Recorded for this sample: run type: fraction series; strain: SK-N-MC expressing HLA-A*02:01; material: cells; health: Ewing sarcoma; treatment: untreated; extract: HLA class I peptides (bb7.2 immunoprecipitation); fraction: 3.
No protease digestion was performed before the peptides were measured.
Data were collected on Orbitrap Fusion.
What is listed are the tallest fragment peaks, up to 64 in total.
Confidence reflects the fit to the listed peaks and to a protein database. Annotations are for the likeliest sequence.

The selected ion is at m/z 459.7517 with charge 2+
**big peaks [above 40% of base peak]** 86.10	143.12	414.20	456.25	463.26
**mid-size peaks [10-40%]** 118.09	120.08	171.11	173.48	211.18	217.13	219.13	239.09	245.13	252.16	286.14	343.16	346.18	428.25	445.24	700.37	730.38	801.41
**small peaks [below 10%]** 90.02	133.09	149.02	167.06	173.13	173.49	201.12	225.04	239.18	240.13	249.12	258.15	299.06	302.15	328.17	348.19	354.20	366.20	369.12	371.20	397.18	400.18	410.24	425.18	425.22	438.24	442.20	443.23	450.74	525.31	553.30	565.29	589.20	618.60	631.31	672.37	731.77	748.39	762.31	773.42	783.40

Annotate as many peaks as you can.
y1 +V	118.09
y2 +T	219.13
y3 +F	366.20
y4 +P	463.26
y7 +DGI	748.39
b2 +GL	171.11
b3 +D	286.14
b4 +G	343.16
b5 +I	456.25
b6 +P	553.30
b7 +F	700.37
b8 +T	801.41
y2-H2O	201.12
y3-H2O	348.19
y4-H2O	445.24
y7-H2O	730.38
b5-H2O	438.24
b8-H2O	783.40
a2	143.12
a3	258.15
a5	428.25
a6	525.31
a7	672.37
a8	773.42
parent-H2O 2+	450.74
internal PF-CO	217.13
internal PF	245.13
internal FT	249.12
internal PFT-H2O	328.17
internal PFT	346.18
Imm-L/I	86.10
Imm-F	120.08

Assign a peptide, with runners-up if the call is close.
GLDGIPFTV
Probability: 99%

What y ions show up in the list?
y1, y2, y3, y4 and y7.

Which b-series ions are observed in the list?
b2, b3, b4, b5, b6, b7 and b8.